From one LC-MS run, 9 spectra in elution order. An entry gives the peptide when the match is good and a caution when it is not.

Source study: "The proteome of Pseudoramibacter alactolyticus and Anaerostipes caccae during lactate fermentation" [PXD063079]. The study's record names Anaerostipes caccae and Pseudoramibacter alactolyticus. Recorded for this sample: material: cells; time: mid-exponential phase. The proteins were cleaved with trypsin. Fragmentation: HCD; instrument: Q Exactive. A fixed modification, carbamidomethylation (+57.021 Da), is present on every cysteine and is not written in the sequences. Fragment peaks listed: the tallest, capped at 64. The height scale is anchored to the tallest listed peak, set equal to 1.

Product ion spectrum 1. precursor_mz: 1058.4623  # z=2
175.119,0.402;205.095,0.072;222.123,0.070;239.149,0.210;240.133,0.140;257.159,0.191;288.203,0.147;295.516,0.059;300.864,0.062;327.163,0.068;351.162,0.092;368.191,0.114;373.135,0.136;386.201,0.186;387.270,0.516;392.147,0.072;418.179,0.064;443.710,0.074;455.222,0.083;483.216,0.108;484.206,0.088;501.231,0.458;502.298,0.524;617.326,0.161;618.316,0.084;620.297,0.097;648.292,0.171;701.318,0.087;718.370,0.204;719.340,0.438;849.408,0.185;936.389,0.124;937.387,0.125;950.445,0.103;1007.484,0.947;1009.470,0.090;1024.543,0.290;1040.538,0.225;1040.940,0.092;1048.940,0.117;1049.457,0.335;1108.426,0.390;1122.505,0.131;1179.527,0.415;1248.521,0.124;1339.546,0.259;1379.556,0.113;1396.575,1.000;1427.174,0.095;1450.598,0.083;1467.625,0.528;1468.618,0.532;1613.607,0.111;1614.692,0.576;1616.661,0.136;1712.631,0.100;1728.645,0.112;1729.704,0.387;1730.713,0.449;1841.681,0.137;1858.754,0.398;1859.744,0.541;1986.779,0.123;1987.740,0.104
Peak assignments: 175.119 y1, 239.149 b2-H2O, 240.133 b2-NH3, 257.159 b2, 288.203 y2, 368.191 b3-H2O, 373.135 int QED, 386.201 b3, 387.270 y3, 392.147 int EDF, 483.216 b4-H2O, 484.206 b4-NH3, 501.231 b4, 502.298 y4, 617.326 y5, 648.292 b5, 701.318 b6-H2O, 718.370 y6, 719.340 b6, 849.408 y7, 936.389 b8, 937.387 b8 iso1, 950.445 y8, 1007.484 y9, 1048.940 parent-H2O^2, 1049.457 parent-NH3^2, 1108.426 b10, 1122.505 y10, 1179.527 y11, 1339.546 y12, 1379.556 b13-H2O, 1396.575 y13, 1450.598 y14-NH3, 1467.625 y14, 1468.618 y14 iso1, 1613.607 b15, 1614.692 y15, 1728.645 b16, 1729.704 y16, 1730.713 y16 iso1, 1858.754 y17, 1859.744 y17 iso1, 1986.779 y18
First choice: KQEDFAGCGDGTMTDDVIR with an M+1 precursor
ID confidence: almost certain, 99%
Also possible: n/a
Theoretical neutral mass: 2113.9045 Da | Backbone bonds with an ion: 18 of 18 | Species: Pseudoramibacter alactolyticus

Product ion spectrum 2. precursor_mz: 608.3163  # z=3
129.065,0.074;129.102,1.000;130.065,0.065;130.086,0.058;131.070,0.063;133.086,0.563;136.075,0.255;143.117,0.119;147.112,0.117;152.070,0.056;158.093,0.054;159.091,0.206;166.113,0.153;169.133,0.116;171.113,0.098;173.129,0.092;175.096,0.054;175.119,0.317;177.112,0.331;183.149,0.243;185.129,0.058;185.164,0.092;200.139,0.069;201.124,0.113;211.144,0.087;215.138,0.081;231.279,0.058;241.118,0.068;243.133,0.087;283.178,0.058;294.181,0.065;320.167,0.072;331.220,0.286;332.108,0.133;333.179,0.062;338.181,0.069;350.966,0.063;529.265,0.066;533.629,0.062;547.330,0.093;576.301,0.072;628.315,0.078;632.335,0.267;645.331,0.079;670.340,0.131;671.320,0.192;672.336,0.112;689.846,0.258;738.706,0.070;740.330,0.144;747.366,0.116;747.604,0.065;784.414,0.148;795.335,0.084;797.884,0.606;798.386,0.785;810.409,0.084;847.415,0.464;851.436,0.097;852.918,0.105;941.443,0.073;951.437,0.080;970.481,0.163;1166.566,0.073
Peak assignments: 136.075 Y immonium, 158.093 y1-NH3, 159.091 W immonium, 166.113 y2^2, 175.119 y1, 211.144 b2-NH3, 331.220 y2, 332.108 int TDD, 632.335 y10^2, 670.340 y6-H2O, 671.320 y6-NH3, 689.846 y11^2, 747.366 y12^2, 784.414 y7-NH3, 797.884 y13^2, 798.386 y13^2 iso1, 847.415 y14^2, 970.481 y8-NH3
First choice: KVTDDLYWIGANDRR with an M+1 precursor
ID confidence: almost certain, 99%
Also possible: n/a
Theoretical neutral mass: 1820.9169 Da | Backbone bonds with an ion: 7 of 14 | Species: Pseudoramibacter alactolyticus

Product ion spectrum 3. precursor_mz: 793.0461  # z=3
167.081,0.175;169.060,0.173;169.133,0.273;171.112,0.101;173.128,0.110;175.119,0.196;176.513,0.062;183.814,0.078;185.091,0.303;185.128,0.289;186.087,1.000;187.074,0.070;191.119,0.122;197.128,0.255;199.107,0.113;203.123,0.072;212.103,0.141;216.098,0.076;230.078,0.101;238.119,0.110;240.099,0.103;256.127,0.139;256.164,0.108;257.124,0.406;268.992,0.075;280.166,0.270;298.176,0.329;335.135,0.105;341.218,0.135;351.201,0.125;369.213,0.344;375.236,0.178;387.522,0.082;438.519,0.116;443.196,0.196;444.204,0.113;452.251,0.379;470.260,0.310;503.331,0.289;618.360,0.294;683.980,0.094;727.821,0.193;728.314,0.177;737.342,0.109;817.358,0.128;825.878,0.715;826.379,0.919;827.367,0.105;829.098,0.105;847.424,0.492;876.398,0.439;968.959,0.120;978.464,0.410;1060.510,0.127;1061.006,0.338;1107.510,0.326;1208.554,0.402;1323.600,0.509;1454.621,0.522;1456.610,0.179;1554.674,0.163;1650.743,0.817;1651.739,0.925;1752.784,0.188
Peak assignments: 167.081 int PS-H2O, 169.060 b2-NH3, 169.133 int PV-CO, 171.112 int TP-CO, 175.119 y1, 185.091 int PS, 185.128 int LA, 186.087 b2, 197.128 int PV, 199.107 int TP, 230.078 int ND, 238.119 int APS-H2O, 240.099 b3-NH3, 256.127 int APS, 257.124 b3, 280.166 int PSL-H2O, 298.176 int PSL, 369.213 int APSL, 375.236 y3, 443.196 int PVMD, 470.260 int PSLAT, 503.331 y4, 618.360 y5, 727.821 y12^2, 817.358 y14-NH3^2, 825.878 y14^2, 826.379 y14^2 iso1, 847.424 y7, 876.398 y15^2, 978.464 y8, 1060.510 y19^2, 1061.006 y19^2 iso1, 1107.510 y9, 1208.554 y10, 1323.600 y11, 1454.621 y12, 1650.743 y14, 1651.739 y14 iso1
First choice: ANAPSLATPVMDTEMNDDKTVR with an M+1 precursor
ID confidence: almost certain, 99%
Also possible: n/a
Theoretical neutral mass: 2375.1097 Da | Backbone bonds with an ion: 14 of 21 | Species: Pseudoramibacter alactolyticus

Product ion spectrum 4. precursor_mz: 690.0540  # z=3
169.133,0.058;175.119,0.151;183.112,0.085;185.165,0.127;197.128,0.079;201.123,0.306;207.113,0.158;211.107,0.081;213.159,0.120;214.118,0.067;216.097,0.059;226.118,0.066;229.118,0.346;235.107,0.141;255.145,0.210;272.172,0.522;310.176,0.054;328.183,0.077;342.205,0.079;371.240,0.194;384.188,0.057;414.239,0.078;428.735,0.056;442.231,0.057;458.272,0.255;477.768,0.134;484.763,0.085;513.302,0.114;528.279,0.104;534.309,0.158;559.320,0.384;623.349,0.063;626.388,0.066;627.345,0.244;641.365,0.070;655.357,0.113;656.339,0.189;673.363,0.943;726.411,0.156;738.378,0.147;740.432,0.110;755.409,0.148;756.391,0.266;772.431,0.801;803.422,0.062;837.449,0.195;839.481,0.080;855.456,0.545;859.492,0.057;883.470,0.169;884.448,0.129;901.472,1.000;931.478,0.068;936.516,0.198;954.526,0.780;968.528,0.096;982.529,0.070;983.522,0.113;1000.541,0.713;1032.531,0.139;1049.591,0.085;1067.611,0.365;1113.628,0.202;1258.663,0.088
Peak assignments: 169.133 int VP-CO, 175.119 y1, 185.165 int VI-CO, 197.128 int VP, 201.123 a2, 211.107 b2-H2O, 213.159 int VI, 214.118 int VN, 216.097 int NT, 229.118 b2, 255.145 y2-NH3, 272.172 y2, 310.176 b3-H2O, 328.183 b3, 342.205 int IVE, 371.240 y3, 442.231 b4, 458.272 y4, 477.768 b9^2, 534.309 b10^2, 559.320 y5, 623.349 b6-H2O, 641.365 b6, 655.357 y6-H2O, 656.339 y6-NH3, 673.363 y6, 738.378 b7-H2O, 755.409 y7-NH3, 756.391 b7, 772.431 y7, 837.449 b8-H2O, 855.456 b8, 883.470 y8-H2O, 884.448 y8-NH3, 901.472 y8, 936.516 b9-H2O, 954.526 b9, 982.529 y9-H2O, 983.522 y9-NH3, 1000.541 y9, 1049.591 b10-H2O, 1067.611 b10, 1113.628 y10
First choice: EVVNKADVVIVEVNTSVPR with an M+1 precursor
ID confidence: almost certain, 99%
Also possible: n/a
Theoretical neutral mass: 2066.1372 Da | Backbone bonds with an ion: 16 of 18 | Species: Pseudoramibacter alactolyticus

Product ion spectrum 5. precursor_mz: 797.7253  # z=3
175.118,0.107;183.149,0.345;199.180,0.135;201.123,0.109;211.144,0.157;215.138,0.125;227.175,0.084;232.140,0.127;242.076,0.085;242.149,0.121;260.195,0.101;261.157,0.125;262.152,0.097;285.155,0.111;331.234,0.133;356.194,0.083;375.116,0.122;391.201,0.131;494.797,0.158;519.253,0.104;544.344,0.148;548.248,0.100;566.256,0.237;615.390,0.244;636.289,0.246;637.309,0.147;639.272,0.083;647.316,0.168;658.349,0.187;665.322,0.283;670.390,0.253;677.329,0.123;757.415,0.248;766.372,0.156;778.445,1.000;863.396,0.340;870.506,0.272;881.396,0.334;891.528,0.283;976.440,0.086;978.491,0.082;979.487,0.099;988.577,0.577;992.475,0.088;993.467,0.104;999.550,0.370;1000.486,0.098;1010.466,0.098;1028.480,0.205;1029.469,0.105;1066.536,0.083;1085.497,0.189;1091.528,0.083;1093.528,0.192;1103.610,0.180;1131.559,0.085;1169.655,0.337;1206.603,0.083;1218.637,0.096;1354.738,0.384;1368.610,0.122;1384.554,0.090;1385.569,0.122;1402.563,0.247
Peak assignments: 183.149 int PI-CO, 201.123 int VT, 211.144 int PI, 215.138 a2, 260.195 y2, 285.155 int ANV, 331.234 y3, 356.194 int ANVA, 375.116 int GSDD, 494.797 y9^2, 544.344 y5, 548.248 b5-H2O, 566.256 b5, 615.390 y6, 647.316 b6-H2O, 665.322 b6, 766.372 b7, 778.445 y7, 863.396 b8-H2O, 881.396 b8, 891.528 y8, 988.577 y9, 1010.466 b9-H2O, 1028.480 b9, 1085.497 b10, 1103.610 y10, 1218.637 y11, 1384.554 b13-H2O, 1385.569 b13-H2O iso1, 1402.563 b13
First choice: ELGHEVTDFGSDDPIYANVAIK with an M+1 precursor
ID confidence: almost certain, 99%
Also possible: n/a
Theoretical neutral mass: 2389.1438 Da | Backbone bonds with an ion: 15 of 21 | Species: Pseudoramibacter alactolyticus

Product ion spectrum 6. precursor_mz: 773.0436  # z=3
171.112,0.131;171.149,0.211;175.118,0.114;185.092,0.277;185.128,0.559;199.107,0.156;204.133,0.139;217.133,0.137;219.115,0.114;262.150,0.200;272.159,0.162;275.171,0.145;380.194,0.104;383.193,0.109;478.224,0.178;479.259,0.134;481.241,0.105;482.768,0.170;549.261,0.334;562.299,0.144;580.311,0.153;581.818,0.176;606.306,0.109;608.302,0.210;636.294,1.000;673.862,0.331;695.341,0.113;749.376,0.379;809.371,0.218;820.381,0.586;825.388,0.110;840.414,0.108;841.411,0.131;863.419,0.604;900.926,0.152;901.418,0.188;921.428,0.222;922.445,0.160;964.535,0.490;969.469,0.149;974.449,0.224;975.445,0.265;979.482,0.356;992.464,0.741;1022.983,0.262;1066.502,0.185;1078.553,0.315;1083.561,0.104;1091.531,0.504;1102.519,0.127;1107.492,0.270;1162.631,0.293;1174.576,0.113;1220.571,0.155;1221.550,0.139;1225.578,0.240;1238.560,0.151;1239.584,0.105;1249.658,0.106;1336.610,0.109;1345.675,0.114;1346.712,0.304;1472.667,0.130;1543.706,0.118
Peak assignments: 185.128 b2, 204.133 y2, 272.159 b3, 275.171 y3, 479.259 y5, 608.302 y6, 820.381 y8, 900.926 y18^2, 921.428 y9, 974.449 y19^2, 1022.983 y20^2, 1066.502 y21^2, 1107.492 y11, 1220.571 y12, 1472.667 y14, 1543.706 y15
First choice: IASPFTGVAHDLGETPDEGFAGK with an M+1 precursor
ID confidence: almost certain, 99%
Also possible: n/a
Theoretical neutral mass: 2315.1070 Da | Backbone bonds with an ion: 14 of 22 | Species: Pseudoramibacter alactolyticus

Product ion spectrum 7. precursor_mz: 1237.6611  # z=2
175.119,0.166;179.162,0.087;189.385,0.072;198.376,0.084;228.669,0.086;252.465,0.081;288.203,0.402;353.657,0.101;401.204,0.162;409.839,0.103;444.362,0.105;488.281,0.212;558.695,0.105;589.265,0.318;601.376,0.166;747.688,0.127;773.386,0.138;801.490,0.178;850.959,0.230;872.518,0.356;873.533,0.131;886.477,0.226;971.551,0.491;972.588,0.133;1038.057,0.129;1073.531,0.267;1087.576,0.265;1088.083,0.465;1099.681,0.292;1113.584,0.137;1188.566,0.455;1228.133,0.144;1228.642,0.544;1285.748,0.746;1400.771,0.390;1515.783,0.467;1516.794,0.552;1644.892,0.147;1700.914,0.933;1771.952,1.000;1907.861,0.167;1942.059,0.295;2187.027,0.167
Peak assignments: 175.119 y1, 288.203 y2, 401.204 b4, 488.281 y4, 589.265 b6, 773.386 b8, 801.490 y7, 850.959 y16^2, 872.518 y8, 886.477 y17^2, 1073.531 b11, 1087.576 y21^2, 1088.083 y21^2 iso1, 1099.681 y10, 1188.566 b12, 1228.133 parent-H2O^2, 1228.642 parent-NH3^2, 1285.748 y12, 1400.771 y13, 1515.783 y14, 1516.794 y14 iso1, 1700.914 y16, 1771.952 y17, 1942.059 y19
First choice: IADTMGLAGKDDGEKVASLIAELR with an M+1 precursor
ID confidence: almost certain, 99%
Also possible: n/a
Theoretical neutral mass: 2472.2894 Da | Backbone bonds with an ion: 15 of 23 | Species: Pseudoramibacter alactolyticus

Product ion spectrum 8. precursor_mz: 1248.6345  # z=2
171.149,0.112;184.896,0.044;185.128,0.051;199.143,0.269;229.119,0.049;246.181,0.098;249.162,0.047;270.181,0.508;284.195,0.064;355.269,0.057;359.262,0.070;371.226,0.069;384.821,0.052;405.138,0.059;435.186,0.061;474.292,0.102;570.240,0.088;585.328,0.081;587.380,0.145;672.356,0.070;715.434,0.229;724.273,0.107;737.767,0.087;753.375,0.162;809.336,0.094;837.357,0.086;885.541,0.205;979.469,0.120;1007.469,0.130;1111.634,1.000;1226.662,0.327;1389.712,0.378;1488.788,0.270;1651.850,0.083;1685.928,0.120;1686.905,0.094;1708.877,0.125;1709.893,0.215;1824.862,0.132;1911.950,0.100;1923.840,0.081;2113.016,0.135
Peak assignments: 171.149 a2, 185.128 int AL, 199.143 b2, 229.119 int LD, 246.181 y2, 270.181 b3, 284.195 int VAL, 359.262 y3, 371.226 int VALS, 435.186 int N[Deamidated]GYV, 474.292 y4, 585.328 b6, 587.380 y5, 672.356 b7, 715.434 y6, 885.541 y8, 979.469 a10, 1007.469 b10, 1111.634 y10, 1226.662 y11, 1389.712 y12, 1488.788 y13, 1651.850 y14, 1708.877 y15, 1709.893 y15 iso1, 2113.016 y19
First choice: VVALSDSN[Deamidated]GYVYDPEGIQLDIVK with an M+1 precursor
ID confidence: highly likely, 90%
Also possible: n/a
Theoretical neutral mass: 2494.2479 Da | Backbone bonds with an ion: 17 of 22 | Species: Pseudoramibacter alactolyticus

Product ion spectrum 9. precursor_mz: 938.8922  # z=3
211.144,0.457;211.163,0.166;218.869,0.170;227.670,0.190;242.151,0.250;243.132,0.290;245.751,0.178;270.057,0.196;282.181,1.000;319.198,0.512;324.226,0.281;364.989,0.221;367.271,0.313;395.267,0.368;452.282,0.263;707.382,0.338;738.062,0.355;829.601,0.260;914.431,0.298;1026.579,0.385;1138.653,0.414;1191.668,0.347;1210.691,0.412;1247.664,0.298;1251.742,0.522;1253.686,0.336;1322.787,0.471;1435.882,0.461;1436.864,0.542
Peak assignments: 282.181 b3, 319.198 y3, 324.226 int PLI, 367.271 a4, 395.267 b4, 1138.653 y10, 1191.668 b22^2, 1251.742 y11, 1322.787 y12, 1435.882 y13
First choice: APLIQAQLVETTILAIINHQTLIATK with an M+1 precursor
ID confidence: more likely than not, 75%
Also possible: APLIQ[Deamidated]AQLVETTILAIINHQTLIATK (less likely, 10%); APLIQAQ[Deamidated]LVETTILAIINHQTLIATK (less likely, 5%)
The extra dalton could be deamidation or an isotope peak.
Species: Pseudoramibacter alactolyticus